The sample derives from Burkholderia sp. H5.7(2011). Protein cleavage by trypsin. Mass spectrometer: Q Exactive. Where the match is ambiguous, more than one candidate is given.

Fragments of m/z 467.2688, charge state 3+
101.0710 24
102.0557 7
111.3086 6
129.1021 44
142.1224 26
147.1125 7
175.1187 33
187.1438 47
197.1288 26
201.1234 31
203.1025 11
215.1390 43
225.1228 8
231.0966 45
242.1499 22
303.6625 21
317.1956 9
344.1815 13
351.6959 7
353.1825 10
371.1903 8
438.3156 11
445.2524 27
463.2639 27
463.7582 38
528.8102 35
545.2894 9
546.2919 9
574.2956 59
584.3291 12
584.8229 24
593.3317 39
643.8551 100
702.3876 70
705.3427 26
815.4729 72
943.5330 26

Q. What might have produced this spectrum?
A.
1. ITELQLKEQAAR | 99%

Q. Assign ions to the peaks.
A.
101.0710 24 immonium Q
102.0557 7 immonium E
111.3086 6 unknown
129.1021 44 unknown
142.1224 26 unknown
147.1125 7 unknown
175.1187 33 y1
187.1438 47 a2
197.1288 26 b2-H2O
201.1234 31 unknown
203.1025 11 internal TE-CO
215.1390 43 b2
225.1228 8 unknown
231.0966 45 internal TE
242.1499 22 internal LQ
303.6625 21 unknown
317.1956 9 y3
344.1815 13 b3
351.6959 7 y6++
353.1825 10 internal ELQ-H2O
371.1903 8 internal ELQ
438.3156 11 unknown
445.2524 27 y4
463.2639 27 y8-H2O++
463.7582 38 y8-NH3++
528.8102 35 y9++
545.2894 9 unknown
546.2919 9 unknown
574.2956 59 y5
584.3291 12 y10-H2O++
584.8229 24 y10-NH3++
593.3317 39 y10++
643.8551 100 y11++
702.3876 70 y6
705.3427 26 unknown
815.4729 72 y7
943.5330 26 y8